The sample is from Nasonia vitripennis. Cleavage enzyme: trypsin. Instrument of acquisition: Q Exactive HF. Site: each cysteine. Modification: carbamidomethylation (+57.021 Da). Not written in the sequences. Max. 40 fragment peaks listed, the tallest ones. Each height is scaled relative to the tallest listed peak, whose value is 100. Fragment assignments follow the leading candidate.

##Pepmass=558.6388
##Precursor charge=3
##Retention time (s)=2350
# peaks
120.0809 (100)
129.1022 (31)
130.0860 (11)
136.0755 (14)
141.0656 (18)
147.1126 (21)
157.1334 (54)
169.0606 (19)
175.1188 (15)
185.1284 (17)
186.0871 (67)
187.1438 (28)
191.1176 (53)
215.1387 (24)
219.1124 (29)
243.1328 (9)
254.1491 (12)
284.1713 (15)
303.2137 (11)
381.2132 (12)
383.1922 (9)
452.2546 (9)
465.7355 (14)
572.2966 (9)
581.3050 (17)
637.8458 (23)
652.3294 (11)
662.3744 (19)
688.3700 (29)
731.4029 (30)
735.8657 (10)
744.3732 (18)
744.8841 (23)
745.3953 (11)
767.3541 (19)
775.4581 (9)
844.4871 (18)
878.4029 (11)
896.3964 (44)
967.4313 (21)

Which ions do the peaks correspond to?
m/z 129.1022: y1-H2O
m/z 130.0860: y1-NH3
m/z 147.1126: y1
m/z 169.0606: b2-NH3
m/z 186.0871: b2
m/z 284.1713: y2
m/z 383.1922: b4-NH3
m/z 572.2966: y9-H2O 2+
m/z 581.3050: y9 2+
m/z 637.8458: y10 2+
m/z 662.3744: y5
m/z 688.3700: y11 2+
m/z 775.4581: y6

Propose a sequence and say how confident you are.
ANITLEEQIHQIHK
Confidence in the match: confident
Could also be: none close